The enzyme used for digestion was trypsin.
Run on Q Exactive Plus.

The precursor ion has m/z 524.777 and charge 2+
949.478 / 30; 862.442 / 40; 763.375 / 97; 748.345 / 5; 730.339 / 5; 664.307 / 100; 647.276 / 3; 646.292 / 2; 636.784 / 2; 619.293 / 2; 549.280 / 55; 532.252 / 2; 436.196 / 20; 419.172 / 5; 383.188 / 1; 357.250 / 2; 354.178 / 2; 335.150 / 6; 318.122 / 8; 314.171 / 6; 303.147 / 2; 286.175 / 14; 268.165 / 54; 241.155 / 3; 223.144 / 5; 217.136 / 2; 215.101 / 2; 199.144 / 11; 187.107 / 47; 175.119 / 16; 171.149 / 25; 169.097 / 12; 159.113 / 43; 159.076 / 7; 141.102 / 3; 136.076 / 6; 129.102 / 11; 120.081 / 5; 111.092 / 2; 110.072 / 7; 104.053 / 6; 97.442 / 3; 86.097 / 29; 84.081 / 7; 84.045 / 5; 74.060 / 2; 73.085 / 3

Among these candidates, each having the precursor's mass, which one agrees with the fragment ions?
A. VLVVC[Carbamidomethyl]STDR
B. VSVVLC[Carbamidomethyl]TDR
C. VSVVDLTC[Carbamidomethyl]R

C. Count of matched b and y ions: 2 for A, 7 for B and 10 for C.

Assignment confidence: firm
Peak assignments: 74.06 immonium T | 86.10 immonium L/I | 159.11 a2 | 169.10 b2-H2O | 171.15 internal-VV-CO | 175.12 y1 | 187.11 b2 | 199.14 internal-VV | 215.10 internal-VD | 268.17 b3-H2O | 286.18 b3 | 314.17 internal-VVD | 318.12 y2-NH3 | 335.15 y2 | 419.17 y3-NH3 | 436.20 y3 | 532.25 y4-NH3 | 549.28 y4 | 646.29 y5-H2O | 647.28 y5-NH3 | 664.31 y5 | 763.38 y6 | 862.44 y7 | 949.48 y8